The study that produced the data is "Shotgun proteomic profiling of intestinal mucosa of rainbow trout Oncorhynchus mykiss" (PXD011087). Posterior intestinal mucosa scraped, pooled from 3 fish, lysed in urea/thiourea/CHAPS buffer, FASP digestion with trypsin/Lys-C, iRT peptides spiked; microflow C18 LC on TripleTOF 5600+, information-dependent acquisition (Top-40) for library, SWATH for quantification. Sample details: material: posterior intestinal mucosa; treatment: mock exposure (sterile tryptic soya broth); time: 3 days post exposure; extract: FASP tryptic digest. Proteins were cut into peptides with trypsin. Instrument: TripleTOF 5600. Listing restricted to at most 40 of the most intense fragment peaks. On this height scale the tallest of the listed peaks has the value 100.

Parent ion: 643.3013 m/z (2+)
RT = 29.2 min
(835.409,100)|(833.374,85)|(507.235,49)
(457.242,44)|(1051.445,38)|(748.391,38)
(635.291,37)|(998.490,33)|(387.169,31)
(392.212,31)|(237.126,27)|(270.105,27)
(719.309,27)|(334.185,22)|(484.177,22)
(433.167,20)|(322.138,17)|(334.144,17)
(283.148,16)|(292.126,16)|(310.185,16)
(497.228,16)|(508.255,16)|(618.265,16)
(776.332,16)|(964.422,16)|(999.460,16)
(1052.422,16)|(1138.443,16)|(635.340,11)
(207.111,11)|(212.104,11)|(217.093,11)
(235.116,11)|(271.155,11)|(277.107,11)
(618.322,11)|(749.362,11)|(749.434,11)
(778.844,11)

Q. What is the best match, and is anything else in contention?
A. EGTYSLQDSTGK (99%)

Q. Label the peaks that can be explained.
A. {"270.105": "b3-H2O", "322.138": "internal-GTY", "392.212": "y4", "433.167": "b4-H2O", "507.235": "y5", "618.265": "y6-NH3", "635.291": "y6", "748.391": "y7", "835.409": "y8", "998.490": "y9"}

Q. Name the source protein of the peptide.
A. Fascin (A0A8K9UN12), residues 423 to 434; it is shared, with other genes numbering 5.

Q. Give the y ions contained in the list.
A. y4, y5, y6, y7, y8 and y9.

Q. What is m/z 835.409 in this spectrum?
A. Ion: y8. m/z: 835.409. Corresponds to the last 8 residues (SLQDSTGK), charge 1+.